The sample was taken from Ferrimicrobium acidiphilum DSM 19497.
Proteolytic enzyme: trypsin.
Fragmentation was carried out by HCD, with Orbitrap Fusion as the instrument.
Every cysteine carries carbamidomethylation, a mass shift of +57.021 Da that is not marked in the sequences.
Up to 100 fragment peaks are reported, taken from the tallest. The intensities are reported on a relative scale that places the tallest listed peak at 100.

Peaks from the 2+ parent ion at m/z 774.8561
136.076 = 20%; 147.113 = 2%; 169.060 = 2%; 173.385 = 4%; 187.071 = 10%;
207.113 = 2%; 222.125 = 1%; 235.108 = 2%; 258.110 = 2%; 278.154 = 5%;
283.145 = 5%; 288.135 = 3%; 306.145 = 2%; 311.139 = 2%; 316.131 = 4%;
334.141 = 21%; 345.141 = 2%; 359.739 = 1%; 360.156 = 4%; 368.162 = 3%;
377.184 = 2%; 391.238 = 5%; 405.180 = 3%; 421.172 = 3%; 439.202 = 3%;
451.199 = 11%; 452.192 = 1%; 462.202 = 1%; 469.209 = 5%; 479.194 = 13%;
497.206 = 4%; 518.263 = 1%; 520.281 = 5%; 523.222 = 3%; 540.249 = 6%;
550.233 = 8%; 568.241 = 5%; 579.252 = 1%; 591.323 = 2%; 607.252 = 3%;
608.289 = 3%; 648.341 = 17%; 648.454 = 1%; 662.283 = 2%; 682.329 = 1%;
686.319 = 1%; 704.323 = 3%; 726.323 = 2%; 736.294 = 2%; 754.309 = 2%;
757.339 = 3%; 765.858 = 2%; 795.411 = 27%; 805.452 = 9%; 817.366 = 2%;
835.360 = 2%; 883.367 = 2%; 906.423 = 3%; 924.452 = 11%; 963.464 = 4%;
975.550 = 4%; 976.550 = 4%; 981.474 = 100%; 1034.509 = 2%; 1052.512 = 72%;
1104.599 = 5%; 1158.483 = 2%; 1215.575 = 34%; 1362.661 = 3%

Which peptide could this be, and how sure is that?
EGFYAGEFGAELMK (high)

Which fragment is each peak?
147.11 -> y1, 278.15 -> y2, 391.24 -> y3, 520.28 -> y4, 591.32 -> y5, 648.34 -> y6, 795.41 -> y7, 924.45 -> y8, 981.47 -> y9, 1052.51 -> y10, 1215.58 -> y11, 608.29 -> y11^2, 187.07 -> b2, 334.14 -> b3, 497.21 -> b4, 568.24 -> b5, 754.31 -> b7, 1158.48 -> b11, 963.46 -> y9-H2O, 1034.51 -> y10-H2O, 169.06 -> b2-H2O, 316.13 -> b3-H2O, 479.19 -> b4-H2O, 550.23 -> b5-H2O, 607.25 -> b6-H2O, 736.29 -> b7-H2O, 883.37 -> b8-H2O, 306.15 -> a3, 469.21 -> a4, 540.25 -> a5, 765.86 -> prec-H2O^2, 207.11 -> internal YA-CO, 235.11 -> internal YA, 258.11 -> internal AGE, 283.15 -> internal FY-CO, 311.14 -> internal FY, 368.16 -> internal GFY, 405.18 -> internal AGEF, 421.17 -> internal YAGE, 439.20 -> internal GFYA, 136.08 -> imm Y
Probable co-eluting peptide: AGTDVEGIPIFDSVK [z=2] - 345.14 -> b4, 805.45 -> y7, 975.55 -> y9, 1104.60 -> y10